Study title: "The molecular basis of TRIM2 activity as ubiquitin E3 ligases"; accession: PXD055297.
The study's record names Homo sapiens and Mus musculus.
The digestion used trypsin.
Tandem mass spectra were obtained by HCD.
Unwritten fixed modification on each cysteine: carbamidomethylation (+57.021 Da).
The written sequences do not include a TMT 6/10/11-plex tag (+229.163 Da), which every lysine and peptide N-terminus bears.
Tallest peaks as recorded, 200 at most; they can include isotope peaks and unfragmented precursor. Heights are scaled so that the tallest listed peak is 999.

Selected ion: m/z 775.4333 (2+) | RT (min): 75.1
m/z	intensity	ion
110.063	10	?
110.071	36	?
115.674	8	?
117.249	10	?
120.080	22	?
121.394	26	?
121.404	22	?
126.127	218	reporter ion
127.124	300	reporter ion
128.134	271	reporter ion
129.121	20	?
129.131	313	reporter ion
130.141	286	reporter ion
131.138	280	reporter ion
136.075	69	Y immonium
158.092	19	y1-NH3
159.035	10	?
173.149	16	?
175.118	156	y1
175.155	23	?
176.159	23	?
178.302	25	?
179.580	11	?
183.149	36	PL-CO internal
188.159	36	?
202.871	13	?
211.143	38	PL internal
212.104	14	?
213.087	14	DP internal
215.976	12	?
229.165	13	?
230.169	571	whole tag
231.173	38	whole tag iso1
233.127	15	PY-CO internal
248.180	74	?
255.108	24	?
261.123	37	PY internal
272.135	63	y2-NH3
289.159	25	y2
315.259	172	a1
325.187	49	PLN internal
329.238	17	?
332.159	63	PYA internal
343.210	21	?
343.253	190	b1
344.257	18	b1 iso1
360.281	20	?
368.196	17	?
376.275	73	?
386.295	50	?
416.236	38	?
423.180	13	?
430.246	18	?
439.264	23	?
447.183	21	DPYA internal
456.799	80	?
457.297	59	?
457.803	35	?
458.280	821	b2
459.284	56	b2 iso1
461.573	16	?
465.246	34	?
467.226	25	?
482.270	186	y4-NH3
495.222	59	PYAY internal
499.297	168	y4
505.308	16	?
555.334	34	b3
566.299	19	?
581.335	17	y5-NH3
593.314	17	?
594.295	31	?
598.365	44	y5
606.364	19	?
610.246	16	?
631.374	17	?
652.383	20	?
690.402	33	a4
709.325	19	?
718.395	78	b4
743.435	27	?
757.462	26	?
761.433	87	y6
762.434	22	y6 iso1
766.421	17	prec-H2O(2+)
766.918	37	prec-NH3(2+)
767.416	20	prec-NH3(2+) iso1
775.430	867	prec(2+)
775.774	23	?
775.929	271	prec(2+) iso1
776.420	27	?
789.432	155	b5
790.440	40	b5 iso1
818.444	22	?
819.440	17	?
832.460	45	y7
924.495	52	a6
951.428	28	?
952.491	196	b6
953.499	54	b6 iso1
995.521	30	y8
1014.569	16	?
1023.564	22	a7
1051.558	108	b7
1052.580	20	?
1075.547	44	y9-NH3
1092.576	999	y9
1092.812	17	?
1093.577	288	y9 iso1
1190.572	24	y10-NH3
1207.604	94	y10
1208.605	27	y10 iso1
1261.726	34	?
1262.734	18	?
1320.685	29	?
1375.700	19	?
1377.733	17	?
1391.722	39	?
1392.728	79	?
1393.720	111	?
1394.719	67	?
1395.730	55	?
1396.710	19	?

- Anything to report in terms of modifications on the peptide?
  None to report.

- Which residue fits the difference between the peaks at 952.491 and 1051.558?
  The peaks are 99.067 apart, matching valine (V) with residue mass 99.068.

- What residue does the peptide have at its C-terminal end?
  R = arginine.

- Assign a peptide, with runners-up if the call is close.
  LDPYAYVPLNR, near certain, 99%

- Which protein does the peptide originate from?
  RRP12-like protein (Rrp12, Q6P5B0, Mus musculus), residues 1245 to 1255.

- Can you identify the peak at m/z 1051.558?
  The annotation at m/z 1051.558 is b7, which stands for the first 7 residues (LDPYAYV), charge 1+.